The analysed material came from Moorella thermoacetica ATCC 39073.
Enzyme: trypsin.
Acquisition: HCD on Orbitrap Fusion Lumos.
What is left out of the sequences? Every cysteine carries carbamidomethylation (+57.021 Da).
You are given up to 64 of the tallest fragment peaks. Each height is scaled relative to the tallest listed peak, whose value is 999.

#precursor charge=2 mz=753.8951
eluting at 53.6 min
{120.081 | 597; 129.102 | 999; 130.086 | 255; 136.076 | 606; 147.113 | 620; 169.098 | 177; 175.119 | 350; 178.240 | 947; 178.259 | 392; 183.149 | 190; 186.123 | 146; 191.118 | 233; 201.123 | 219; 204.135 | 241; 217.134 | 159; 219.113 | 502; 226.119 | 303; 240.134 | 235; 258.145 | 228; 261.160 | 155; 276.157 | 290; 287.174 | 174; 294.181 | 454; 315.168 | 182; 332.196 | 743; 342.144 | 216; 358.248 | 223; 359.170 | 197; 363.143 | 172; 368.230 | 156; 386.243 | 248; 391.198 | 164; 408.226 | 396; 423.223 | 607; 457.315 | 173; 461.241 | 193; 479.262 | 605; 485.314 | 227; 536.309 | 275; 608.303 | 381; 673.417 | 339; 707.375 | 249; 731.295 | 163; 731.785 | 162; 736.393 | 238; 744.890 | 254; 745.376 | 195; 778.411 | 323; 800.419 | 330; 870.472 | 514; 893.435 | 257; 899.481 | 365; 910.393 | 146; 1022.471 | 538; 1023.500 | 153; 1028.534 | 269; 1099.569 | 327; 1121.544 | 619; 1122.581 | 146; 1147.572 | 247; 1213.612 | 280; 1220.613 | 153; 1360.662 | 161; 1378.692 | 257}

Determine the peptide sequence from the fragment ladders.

The precursor ion at m/z 753.8951 carries charge 2+, so its neutral mass is 1505.776 Da.

The y-ion series, read from the C-terminus, with a start of 19.018 (water plus a proton):
y1 147.113: +128.095 = K
y2 294.181: +147.068 = F
y3 408.226: +114.045 = N
y4 479.262: +71.036 = A
y5 608.303: +129.041 = E
y6 707.375: +99.072 = V
y7 778.411: +71.036 = A
y8 893.435: +115.024 = D
y9 1022.471: +129.036 = E
y10 1121.544: +99.073 = V
y11 1220.613: +99.069 = V
y13 1378.692: +158.079 = a mass that would fit A + S, or G + T
The last y ion falls 128.09 short of MH+, which corresponds to K

The b ions, taken from the N-terminus, build up from a proton (1.007):
b2 186.123: +185.116 = a mass that would fit G + K
b3 287.174: +101.051 = T
b4 386.243: +99.069 = V
b5 485.314: +99.071 = V
b? 800.419: +315.105 = a mass that would fit E + W
b? 899.481: +99.062 = V
b? 1028.534: +129.053 = E
b? 1099.569: +71.035 = A
b? 1213.612: +114.043 = N
b? 1360.662: +147.050 = F
MH+ - H2O - last b ion: 128.11 = K

Across the two ladders, b 186.123 to the complement of y 1378.692: 57.02 = G

The match is the peptide KGTVVEDAVEANFK. Its calculated mass is 1505.773 Da.

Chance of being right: 99%
Matched peaks: 120.081 (immonium F); 129.102 (y1-H2O); 130.086 (y1-NH3); 147.113 (y1); 169.098 (b2-NH3); 186.123 (b2); 201.123 (int(TV)); 240.134 (int(GTV-H2O)); 258.145 (int(GTV)); 287.174 (b3); 294.181 (y2); 358.248 (a4); 368.230 (b4-H2O); 386.243 (b4); 391.198 (y3-NH3); 408.226 (y3); 457.315 (a5); 479.262 (y4); 485.314 (b5); 608.303 (y5); 707.375 (y6); 744.890 (parent-H2O++); 745.376 (parent-NH3++); 778.411 (y7); 800.419 (b8); 893.435 (y8); 899.481 (b9); 1022.471 (y9); 1028.534 (b10); 1099.569 (b11); 1121.544 (y10); 1213.612 (b12); 1220.613 (y11); 1360.662 (b13); 1378.692 (y13)